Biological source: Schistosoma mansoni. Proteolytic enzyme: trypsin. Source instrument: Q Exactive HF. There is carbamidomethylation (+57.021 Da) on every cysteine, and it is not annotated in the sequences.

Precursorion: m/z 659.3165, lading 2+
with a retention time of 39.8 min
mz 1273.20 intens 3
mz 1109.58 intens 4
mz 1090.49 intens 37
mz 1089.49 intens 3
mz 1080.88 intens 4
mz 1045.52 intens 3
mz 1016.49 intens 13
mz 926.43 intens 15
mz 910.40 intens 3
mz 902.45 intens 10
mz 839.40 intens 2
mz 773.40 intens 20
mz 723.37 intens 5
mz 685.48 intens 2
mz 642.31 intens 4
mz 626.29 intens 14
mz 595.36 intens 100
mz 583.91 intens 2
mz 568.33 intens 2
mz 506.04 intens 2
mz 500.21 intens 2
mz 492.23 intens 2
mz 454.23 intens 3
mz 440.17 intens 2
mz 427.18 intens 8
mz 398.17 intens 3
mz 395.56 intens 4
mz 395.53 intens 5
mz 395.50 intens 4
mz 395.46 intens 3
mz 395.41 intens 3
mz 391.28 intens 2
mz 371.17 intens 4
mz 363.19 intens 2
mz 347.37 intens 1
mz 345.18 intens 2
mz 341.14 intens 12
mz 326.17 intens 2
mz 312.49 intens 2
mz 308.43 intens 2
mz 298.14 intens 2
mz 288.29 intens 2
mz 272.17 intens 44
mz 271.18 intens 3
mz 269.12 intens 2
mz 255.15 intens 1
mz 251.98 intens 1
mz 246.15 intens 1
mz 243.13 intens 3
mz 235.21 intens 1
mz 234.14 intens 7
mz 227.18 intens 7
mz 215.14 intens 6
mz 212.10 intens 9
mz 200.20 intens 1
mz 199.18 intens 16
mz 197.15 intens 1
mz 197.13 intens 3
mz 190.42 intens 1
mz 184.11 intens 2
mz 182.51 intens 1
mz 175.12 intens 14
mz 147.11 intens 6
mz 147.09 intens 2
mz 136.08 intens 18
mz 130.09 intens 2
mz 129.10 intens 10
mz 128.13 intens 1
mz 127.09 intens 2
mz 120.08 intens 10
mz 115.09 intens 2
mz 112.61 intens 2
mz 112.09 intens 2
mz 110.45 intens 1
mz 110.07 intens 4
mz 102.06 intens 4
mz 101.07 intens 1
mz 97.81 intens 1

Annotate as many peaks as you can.
147.11  y1+
234.14  y2+
363.19  y3+
492.23  y4+
773.40  y7+
902.45  y8+
1016.49  y9+
129.10  y1-H2O+
130.09  y1-NH3+
345.18  y3-H2O+
642.31  y6-H2O+
102.06  immonium E
120.08  immonium F

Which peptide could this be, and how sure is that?
FGPNELPAEESK
Certainty: 0.99
Likely also present: ILYSNVSNYSR, 2+, precursor 658.33. Ions: y1+ 175.12, b2+ 227.18, y5+ 626.29, y7+ 839.40, y8+ 926.43, y9+ 1089.49